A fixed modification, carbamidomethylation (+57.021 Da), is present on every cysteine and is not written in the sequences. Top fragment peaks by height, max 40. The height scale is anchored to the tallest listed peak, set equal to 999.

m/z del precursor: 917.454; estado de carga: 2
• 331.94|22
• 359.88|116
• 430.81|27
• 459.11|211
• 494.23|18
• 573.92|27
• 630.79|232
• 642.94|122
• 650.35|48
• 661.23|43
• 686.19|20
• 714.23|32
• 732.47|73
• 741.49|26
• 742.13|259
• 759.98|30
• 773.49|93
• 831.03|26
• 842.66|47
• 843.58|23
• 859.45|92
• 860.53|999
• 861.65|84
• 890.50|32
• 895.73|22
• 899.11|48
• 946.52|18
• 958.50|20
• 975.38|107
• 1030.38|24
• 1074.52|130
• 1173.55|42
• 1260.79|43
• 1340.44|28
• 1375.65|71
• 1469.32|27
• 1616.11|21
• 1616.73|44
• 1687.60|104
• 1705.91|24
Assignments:
a3	331.94
b3	359.88
b4	459.11
y4	494.23
b5	573.92
y11++	630.79
b6-H2O	642.94
y5	650.35
b6	661.23
b7-H2O	742.13
y14++	773.49
y15++	831.03
b8	859.45
y7	860.53
y7 13C	861.65
y8-NH3	958.50
y8	975.38
y9	1074.52
y10	1173.55
y11	1260.79
b12	1340.44
y12	1375.65
b14	1616.73
b15	1687.60
Best candidate: [+42.0106]-MDAVDSVVDPLREFAK - 99%
Share of listed intensity explained: 86%
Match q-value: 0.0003
Precursor neutral mass: 1832.893 Da
Residues the ladder does not order: P10-L11, E13-F14

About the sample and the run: The sample was prepared from Oryza sativa. Sample details: material: undifferentiated cultured cells; extract: tryptic digest; fraction: IEF fraction 1. The digesting enzyme was trypsin. The mass spectrometer used for acquisition was LTQ Orbitrap. MS2 resolution: low (0.5 m/z tolerance).